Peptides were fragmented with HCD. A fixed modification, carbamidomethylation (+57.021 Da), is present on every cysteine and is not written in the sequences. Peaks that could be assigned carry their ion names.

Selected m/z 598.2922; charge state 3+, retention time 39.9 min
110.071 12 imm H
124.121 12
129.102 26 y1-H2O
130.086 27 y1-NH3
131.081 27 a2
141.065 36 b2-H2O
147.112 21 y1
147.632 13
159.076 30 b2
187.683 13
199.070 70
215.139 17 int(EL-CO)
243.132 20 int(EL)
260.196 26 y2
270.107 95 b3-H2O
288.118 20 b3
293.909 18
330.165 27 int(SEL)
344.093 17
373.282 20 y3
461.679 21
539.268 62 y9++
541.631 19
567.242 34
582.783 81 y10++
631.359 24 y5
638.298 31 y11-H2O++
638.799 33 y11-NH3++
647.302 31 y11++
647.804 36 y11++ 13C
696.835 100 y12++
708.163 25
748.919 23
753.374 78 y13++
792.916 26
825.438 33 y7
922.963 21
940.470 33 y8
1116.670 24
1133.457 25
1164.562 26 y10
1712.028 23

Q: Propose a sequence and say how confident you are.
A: {"ASELVESHDGHEEIIK": "confident"}

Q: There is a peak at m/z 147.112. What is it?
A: The ion y1 accounts for m/z 147.112: the last residue (K), charge 1+.